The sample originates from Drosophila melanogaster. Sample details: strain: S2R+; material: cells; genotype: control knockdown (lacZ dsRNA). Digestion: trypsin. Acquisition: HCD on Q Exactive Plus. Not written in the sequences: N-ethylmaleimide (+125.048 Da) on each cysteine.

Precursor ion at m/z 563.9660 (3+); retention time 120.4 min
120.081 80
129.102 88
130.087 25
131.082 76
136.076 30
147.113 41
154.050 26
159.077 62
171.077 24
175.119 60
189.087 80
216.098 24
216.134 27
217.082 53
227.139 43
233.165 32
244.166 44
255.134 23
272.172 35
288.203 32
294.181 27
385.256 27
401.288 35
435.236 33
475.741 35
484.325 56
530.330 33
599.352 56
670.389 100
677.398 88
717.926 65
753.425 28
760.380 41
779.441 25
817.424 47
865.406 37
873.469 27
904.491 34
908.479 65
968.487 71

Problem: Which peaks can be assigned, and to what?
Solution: 175.119: y(1), 272.172: y(2), 385.256: y(3), 484.325: y(4), 599.352: y(5), 670.389: y(6), 817.424: y(7), 216.134: b(2), 760.380: b(7), 873.469: b(8), 753.425: y(7)-CH4SO

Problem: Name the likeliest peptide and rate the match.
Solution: SKTESINIM[+15.9949]ADVLPR (0.99)

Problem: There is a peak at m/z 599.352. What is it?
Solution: The ion at m/z 599.352 is y(5), corresponding to the last 5 residues (DVLPR), charge 1+.